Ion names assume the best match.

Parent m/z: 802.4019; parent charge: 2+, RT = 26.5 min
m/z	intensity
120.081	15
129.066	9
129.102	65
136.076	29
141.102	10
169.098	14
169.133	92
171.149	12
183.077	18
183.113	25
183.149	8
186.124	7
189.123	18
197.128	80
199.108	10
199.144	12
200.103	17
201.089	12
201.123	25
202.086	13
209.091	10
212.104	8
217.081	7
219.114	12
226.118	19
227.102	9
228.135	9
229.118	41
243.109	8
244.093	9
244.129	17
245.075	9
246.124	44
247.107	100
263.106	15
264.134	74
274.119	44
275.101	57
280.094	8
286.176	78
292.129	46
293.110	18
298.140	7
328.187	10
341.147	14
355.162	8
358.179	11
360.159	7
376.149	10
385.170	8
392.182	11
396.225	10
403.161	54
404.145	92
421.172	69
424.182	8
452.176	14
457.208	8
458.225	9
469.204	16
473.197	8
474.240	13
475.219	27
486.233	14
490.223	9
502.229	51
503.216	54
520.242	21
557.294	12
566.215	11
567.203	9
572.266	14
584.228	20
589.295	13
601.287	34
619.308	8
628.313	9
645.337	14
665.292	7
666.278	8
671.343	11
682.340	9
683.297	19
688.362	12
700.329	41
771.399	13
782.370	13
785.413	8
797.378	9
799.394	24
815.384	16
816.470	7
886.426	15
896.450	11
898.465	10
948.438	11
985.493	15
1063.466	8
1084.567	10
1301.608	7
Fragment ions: 189.123 [y2], 286.176 [y3], 771.399 [y7], 886.426 [y8], 985.493 [y9], 1084.567 [y10], 292.129 [b2], 421.172 [b3], 520.242 [b4], 619.308 [b5], 396.225 [y4-H2O], 274.119 [b2-H2O], 275.101 [b2-NH3], 403.161 [b3-H2O], 404.145 [b3-NH3], 502.229 [b4-H2O], 503.216 [b4-NH3], 1301.608 [b11-NH3], 264.134 [a2], 328.187 [int EVV], 392.182 [int YEV], 458.225 [int VDKD], 473.197 [int DKDN], 486.233 [int KDNQ], 136.076 [imm(Y)]
Leading candidate: QYEVVVDKDNQPVA
How sure: very high, 99%
Other contenders: none in contention
Modifications: none
Formula: C70H110N18O25
Precursor neutral mass: 1602.789 Da
Peptide ends: one end was not made by the enzyme
Residues the ladder does not order: Q1-Y2, K8-Q11, V13-A14

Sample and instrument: Live conidia washed in ammonium bicarbonate, shaved with trypsin for 5 min, filtered and dried; secreted proteins purified by C4 SPE and digested. Nano-RSLC C18 reversed-phase, Q Exactive Plus/HF, positive mode, Top10 DDA with HCD. Experimental condition: organism: Alternaria alternata; material: resting conidia. The protein sample was treated with trypsin for digestion.